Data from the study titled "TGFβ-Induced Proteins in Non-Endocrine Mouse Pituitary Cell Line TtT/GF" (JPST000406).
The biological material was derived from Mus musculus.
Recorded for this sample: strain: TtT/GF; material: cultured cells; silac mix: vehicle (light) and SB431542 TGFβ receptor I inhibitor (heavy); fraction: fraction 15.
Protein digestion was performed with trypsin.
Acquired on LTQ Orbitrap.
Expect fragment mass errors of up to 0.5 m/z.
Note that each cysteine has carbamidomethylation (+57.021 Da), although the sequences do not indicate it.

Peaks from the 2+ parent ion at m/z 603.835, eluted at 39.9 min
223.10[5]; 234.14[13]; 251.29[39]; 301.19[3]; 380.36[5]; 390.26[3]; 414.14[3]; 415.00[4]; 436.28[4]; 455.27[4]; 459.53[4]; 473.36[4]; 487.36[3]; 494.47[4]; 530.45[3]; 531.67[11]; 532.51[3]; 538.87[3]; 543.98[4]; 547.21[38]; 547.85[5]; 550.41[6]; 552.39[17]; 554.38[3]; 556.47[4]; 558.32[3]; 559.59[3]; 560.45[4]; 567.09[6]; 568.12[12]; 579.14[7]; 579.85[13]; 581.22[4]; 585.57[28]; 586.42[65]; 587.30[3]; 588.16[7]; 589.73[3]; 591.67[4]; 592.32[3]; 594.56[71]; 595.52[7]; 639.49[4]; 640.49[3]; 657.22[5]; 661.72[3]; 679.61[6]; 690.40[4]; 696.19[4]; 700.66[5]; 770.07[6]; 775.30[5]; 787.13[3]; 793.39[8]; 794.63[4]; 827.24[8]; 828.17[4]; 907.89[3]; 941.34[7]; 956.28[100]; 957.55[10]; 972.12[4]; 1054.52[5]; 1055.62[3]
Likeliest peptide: LHYNEGLNIK[Label:13C(6)] (0.99)
PTMs: a heavy SILAC label on K10
Formula: C48[13C]6H85N15O16
Monoisotopic mass: 1205.6500 Da
Explained intensity: 50%
Bond coverage: 7 of 9
Residues whose order the peaks leave open: N4-E5, G6-L7
Ion assignments:
223.10[5] <a2>; 234.14[13] <b2-NH3>; 251.29[39] <b2>; 301.19[3] <n/a>; 380.36[5] <y3>; 390.26[3] <n/a>; 414.14[3] <b3>; 415.00[4] <n/a>; 436.28[4] <n/a>; 455.27[4] <n/a>; 459.53[4] <n/a>; 473.36[4] <n/a>; 487.36[3] <n/a>; 494.47[4] <n/a>; 530.45[3] <n/a>; 531.67[11] <n/a>; 532.51[3] <n/a>; 538.87[3] <n/a>; 543.98[4] <n/a>; 547.21[38] <y9++>; 547.85[5] <n/a>; 550.41[6] <y5>; 552.39[17] <n/a>; 554.38[3] <n/a>; 556.47[4] <n/a>; 558.32[3] <n/a>; 559.59[3] <n/a>; 560.45[4] <n/a>; 567.09[6] <n/a>; 568.12[12] <n/a>; 579.14[7] <n/a>; 579.85[13] <n/a>; 581.22[4] <n/a>; 585.57[28] <n/a>; 586.42[65] <n/a>; 587.30[3] <n/a>; 588.16[7] <n/a>; 589.73[3] <n/a>; 591.67[4] <n/a>; 592.32[3] <n/a>; 594.56[71] <parent-H2O++>; 595.52[7] <n/a>; 639.49[4] <n/a>; 640.49[3] <n/a>; 657.22[5] <b5>; 661.72[3] <n/a>; 679.61[6] <n/a>; 690.40[4] <n/a>; 696.19[4] <b6-H2O>; 700.66[5] <n/a>; 770.07[6] <n/a>; 775.30[5] <n/a>; 787.13[3] <n/a>; 793.39[8] <y7>; 794.63[4] <n/a>; 827.24[8] <b7>; 828.17[4] <b7 iso1>; 907.89[3] <n/a>; 941.34[7] <b8>; 956.28[100] <y8>; 957.55[10] <n/a>; 972.12[4] <n/a>; 1054.52[5] <b9>; 1055.62[3] <b9 iso1>